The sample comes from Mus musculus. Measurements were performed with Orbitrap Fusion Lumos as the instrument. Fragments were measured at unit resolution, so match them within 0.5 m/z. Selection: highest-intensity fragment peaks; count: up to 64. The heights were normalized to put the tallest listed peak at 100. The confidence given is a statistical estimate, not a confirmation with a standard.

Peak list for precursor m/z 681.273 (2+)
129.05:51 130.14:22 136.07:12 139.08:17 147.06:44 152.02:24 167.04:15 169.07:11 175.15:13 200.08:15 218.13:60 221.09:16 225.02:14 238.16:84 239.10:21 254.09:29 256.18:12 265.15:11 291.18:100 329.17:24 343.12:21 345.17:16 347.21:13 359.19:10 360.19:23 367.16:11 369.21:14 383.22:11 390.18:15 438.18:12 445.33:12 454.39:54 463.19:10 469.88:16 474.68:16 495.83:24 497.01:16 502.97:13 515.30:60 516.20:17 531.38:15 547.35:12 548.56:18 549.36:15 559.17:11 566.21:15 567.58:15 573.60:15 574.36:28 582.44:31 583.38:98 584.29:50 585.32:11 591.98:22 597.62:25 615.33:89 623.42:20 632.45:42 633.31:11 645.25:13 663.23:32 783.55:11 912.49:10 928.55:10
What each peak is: 129.05 y1-18, 147.06 y1, 167.04 b2-98, 200.08 y2-18, 218.13 y2, 254.09 b3-98, 265.15 b2, 329.17 y3-18, 347.21 y3, 383.22 b4-98, 454.39 b5-98, 463.19 b4-18, 515.30 y5, 516.20 y5 M+1, 582.44 b6-98, 632.45 precursor-98^2+, 663.23 b6-17, 783.55 y8-98, 912.49 y9-98
Candidate sequences:
1) S(ph)PSEAKS(ph)PAEAK (near certain)
Molecular formula: C50H86N14O26P2 | Precursor neutral mass: 1360.531 Da | Residues the ladder does not order: S1-P2, S3-S7, P8-A9